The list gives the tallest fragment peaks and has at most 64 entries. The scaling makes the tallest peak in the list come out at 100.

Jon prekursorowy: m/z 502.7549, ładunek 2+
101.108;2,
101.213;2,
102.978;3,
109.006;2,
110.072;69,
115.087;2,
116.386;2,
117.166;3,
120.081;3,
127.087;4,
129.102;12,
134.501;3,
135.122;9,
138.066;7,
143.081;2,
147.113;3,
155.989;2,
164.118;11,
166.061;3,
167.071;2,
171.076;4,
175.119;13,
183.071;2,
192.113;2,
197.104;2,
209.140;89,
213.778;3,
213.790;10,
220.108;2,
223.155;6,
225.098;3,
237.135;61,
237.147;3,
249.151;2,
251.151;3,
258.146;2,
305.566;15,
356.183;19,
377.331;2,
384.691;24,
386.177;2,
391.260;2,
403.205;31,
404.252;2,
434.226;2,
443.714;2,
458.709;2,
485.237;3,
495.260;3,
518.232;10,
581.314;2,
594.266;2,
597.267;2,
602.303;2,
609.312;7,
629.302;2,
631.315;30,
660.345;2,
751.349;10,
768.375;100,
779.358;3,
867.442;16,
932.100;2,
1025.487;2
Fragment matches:
ion	m/z
y1 +R	175.119
y3 +NN	403.205
y4 +D	518.232
y5 +L	631.315
y6 +H	768.375
y6^2	384.691
y7 +V	867.442
y7^2	434.226
b2 +HV	237.135
b5 +HLD	602.303
y3-17	386.177
y6-17	751.349
b3-18	356.183
a2	209.140
HL-28 internal	223.155
HL internal	251.151
imm. H	110.072
Assignment: HVHLDNNR (very high, 99%)
Modifications: none; Chemical formula: C41H65N17O13; Bond coverage: 6 of 7; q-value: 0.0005; Source protein: Chondroadherin (Chad, O55226); Position in protein: 271-278; Order taken from the database: none

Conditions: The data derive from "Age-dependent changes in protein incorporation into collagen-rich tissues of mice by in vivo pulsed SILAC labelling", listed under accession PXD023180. The specimen is from Mus musculus. Sample details: treatment: pulsed SILAC heavy lysine diet. Enzyme used for proteolysis: trypsin. These are HCD spectra.